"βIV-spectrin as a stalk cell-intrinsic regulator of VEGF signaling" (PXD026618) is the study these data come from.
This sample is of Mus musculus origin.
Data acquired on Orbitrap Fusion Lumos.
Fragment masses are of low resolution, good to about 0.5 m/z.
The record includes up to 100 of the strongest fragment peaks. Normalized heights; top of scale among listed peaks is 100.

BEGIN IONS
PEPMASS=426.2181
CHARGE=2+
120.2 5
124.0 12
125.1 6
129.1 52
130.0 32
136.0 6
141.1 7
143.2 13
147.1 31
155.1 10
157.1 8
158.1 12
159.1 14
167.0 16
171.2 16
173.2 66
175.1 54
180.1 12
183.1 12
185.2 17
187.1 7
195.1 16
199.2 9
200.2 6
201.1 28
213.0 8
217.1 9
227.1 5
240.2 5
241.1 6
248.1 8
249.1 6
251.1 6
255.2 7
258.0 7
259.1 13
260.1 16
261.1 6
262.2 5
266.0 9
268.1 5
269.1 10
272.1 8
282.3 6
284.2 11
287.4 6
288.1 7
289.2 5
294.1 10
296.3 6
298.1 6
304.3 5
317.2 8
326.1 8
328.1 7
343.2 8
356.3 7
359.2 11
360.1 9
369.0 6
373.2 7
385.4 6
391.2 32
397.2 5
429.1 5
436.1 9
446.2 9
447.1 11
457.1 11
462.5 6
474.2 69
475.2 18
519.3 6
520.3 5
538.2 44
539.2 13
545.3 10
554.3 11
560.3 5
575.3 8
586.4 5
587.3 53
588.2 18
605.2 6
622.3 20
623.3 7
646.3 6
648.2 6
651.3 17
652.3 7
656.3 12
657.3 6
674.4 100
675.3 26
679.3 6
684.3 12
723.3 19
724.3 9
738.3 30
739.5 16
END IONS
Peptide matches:
* S(ph)PLDVLK, probability 85%
* S(ph)PLDVIK, probability 10%
The sequence fits with Ile and with Leu.
Modifications: phosphorylation on S1 | Chemical formula: C35H63N8O14P | Explained intensity: 22% | Bond coverage: 6 of 6
Marked peaks under the best match:
147.1	y1
260.1	y2
359.2	y3
474.2	y4
587.3	y5
294.1	y5^2+
684.3	y6
129.1	y1-H2O
167.0	b2-H3PO4
475.2	y4 13C
588.2	y5 13C